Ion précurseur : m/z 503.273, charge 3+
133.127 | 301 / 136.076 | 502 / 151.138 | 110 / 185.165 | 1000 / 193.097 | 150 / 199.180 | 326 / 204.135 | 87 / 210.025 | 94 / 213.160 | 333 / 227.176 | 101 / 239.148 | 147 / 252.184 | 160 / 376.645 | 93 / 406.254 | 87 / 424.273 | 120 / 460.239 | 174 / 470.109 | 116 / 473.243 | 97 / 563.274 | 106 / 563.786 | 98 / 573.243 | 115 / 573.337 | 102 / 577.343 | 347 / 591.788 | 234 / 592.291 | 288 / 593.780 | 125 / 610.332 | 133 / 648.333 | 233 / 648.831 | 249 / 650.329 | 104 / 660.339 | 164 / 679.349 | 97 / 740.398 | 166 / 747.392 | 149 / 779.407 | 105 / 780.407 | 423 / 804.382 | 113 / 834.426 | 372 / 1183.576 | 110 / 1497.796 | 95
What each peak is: 151.138 (y1) | 252.184 (y2) | 424.273 (y4) | 610.332 (y6) | 747.392 (y7) | 834.426 (y8) | 563.274 (y10++) | 591.788 (y11++) | 648.333 (y12++) | 213.160 (b2) | 679.349 (b13++) | 133.127 (y1-H2O) | 406.254 (y4-H2O) | 185.165 (a2) | 136.076 (imm. Y) | 592.291 (y11++ M+1) | 648.831 (y12++ M+1)
Peptide: IVIGYQSHADTATK[+4.0251]
Probability correct: 0.99
Modifications: a SILAC label on K14; Formula: C66H102[2H]4N18O22; Calculated monoisotopic mass: 1506.7980 Da; Intensity explained: 56%; Bonds covered: 9 of 13; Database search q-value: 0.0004; Species: Homo sapiens; Precursor neutral mass: 1506.797 Da; Stretches of unproven order: I1-V2, Y5-Q6, A9-D10, T11-A12

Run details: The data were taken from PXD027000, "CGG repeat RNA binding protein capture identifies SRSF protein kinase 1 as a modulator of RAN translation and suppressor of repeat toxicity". organism=Homo sapiens. Experimental condition: strain: HEK293T; material: cells; extract: FLAG pull-down of PP7-tagged RNA. Peptides were generated by digestion with trypsin. Setup: Orbitrap Fusion, HCD.